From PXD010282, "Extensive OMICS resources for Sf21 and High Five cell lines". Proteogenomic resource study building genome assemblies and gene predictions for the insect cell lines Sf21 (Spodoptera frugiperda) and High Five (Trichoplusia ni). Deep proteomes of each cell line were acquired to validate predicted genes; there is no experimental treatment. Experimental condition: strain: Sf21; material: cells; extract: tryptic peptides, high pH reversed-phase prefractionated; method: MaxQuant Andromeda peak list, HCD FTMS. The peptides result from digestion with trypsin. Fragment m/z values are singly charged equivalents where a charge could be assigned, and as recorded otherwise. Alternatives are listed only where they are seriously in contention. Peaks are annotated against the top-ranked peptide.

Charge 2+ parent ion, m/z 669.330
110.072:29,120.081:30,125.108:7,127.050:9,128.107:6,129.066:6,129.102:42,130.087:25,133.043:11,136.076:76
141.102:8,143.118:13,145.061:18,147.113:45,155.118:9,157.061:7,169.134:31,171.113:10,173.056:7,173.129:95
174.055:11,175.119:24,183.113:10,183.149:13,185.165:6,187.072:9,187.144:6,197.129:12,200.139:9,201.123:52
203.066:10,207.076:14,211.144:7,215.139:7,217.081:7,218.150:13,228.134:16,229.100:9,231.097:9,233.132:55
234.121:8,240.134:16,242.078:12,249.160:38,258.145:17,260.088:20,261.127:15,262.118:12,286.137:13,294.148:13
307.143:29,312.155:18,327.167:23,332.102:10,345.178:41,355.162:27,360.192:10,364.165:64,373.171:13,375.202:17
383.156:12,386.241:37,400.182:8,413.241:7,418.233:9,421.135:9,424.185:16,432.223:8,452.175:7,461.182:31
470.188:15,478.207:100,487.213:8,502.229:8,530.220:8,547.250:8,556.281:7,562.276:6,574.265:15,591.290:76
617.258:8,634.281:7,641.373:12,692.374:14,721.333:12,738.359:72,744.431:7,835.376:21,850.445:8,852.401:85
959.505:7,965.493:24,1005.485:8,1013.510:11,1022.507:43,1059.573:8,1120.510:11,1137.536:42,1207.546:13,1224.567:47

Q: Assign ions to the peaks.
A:
ion	m/z
y1	147.113
y2	307.143
y3	364.165
y4	478.207
y5	591.290
y6	738.359
y7	852.401
y8	965.493
y9	1022.507
y10	1137.536
y11	1224.567
b2	201.123
b4	373.171
y1-H2O	129.102
y1-NH3	130.087
y4-NH3	461.182
y5-NH3	574.265
y6-NH3	721.333
y7-NH3	835.376
y9-NH3	1005.485
y10-NH3	1120.510
y11-NH3	1207.546
b2-H2O	183.113
b4-H2O	355.162
b10-H2O	1013.510
a2	173.129
a4	345.178
internal GL-CO	143.118
internal N[Deamidated]G-CO	145.061
internal GL	171.113
internal N[Deamidated]G	173.056
internal LN-CO	200.139
internal SN[Deamidated]	203.066
internal LN	228.134
internal SN[Deamidated]G-H2O	242.078
internal SN[Deamidated]G	260.088
internal NF	262.118
internal N[Deamidated]GL	286.137
internal NGC[Carbamidomethyl]	332.102
internal LNF	375.202
internal N[Deamidated]GLN	400.182
internal GLNF	432.223
imm F	120.081
imm C(cam)	133.043

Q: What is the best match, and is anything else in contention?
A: ISN[Deamidated]GLNFLNGC[Carbamidomethyl]K
How sure: 0.99

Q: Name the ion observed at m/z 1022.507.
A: The peak at m/z 1022.507 belongs to y9, i.e. the last 9 residues (GLNFLNGCK), charge 1+.

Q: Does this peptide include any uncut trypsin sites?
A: It has none.

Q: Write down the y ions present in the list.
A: y1, y2, y3, y4, y5, y6, y7, y8, y9, y10 and y11.

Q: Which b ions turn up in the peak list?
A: b2 and b4.